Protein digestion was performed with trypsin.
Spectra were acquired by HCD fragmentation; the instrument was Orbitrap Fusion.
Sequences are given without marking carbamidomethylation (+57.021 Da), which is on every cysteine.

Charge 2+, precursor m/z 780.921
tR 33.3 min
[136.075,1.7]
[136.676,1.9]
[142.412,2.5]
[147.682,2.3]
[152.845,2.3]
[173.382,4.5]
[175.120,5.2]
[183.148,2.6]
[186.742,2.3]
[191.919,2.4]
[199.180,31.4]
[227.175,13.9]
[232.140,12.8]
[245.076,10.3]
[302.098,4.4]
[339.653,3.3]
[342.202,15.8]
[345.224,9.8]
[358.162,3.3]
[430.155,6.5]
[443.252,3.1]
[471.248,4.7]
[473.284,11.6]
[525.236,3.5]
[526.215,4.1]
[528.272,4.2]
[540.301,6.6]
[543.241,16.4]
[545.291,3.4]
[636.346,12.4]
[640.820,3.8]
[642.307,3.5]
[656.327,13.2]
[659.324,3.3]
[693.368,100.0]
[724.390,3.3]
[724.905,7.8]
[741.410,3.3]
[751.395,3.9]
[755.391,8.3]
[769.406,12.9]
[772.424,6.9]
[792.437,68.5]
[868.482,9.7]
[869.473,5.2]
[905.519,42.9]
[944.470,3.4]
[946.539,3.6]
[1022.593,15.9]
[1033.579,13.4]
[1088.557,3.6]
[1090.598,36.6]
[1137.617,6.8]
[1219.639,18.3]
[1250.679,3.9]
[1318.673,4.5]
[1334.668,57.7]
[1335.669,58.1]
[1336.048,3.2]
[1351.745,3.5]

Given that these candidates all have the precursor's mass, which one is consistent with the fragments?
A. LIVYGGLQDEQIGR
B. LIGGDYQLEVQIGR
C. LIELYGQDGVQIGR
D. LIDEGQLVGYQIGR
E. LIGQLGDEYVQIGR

D, namely LIDEGQLVGYQIGR. Ion types: b and y; matched: 8 for A, 8 for B, 8 for C, 20 for D and 8 for E.

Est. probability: 99%
Peak labels:
m/z 136.075: imm(Y)
m/z 175.120: y1
m/z 199.180: a2
m/z 227.175: b2
m/z 232.140: y2
m/z 245.076: internal DE
m/z 302.098: internal DEG
m/z 342.202: b3
m/z 345.224: y3
m/z 358.162: internal IDE
m/z 430.155: internal DEGQ
m/z 443.252: a4
m/z 471.248: b4
m/z 473.284: y4
m/z 528.272: b5
m/z 636.346: y5
m/z 656.327: b6
m/z 659.324: y12-17^2+
m/z 693.368: y6
m/z 741.410: a7
m/z 751.395: b7-18
m/z 769.406: b7
m/z 792.437: y7
m/z 868.482: b8
m/z 905.519: y8
m/z 1033.579: y9
m/z 1088.557: b10
m/z 1090.598: y10
m/z 1219.639: y11
m/z 1334.668: y12
m/z 1335.669: y12 isotope